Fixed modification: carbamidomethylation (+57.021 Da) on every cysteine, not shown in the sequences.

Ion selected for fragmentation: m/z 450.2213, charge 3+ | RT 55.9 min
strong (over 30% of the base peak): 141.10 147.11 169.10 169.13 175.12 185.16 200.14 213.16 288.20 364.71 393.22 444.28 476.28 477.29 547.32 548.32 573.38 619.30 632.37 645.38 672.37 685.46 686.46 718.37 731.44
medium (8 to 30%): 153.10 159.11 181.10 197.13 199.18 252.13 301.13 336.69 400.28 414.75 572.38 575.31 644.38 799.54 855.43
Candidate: GSSVYHVSEDLR
Confidence: 0.90
Other candidates: none close
Modified residues: none
Precursor mass error: +0.1 ppm
Intensity explained: 16%
Bond coverage: 5 of 11
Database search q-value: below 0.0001
Protein match: Epiplakin 1 (Eppk1, A0A8I6AHY5)
Organism: Rattus norvegicus
Order taken from the database: G1-Y5, S8-D10
Fragment annotation: y2 288.20 | y1 175.12 | y5 619.30 | y6 718.37 | y7 855.43

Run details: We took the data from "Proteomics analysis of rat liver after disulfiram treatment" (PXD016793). Organism of origin: Rattus norvegicus. Recorded for this sample: strain: Sprague-Dawley; material: liver; treatment: disulfiram; dose: 100 mg/kg body weight; medium: standard diet; time: 12 weeks. Enzymatic digestion was performed using trypsin. Instrument and fragmentation method: Q Exactive, HCD.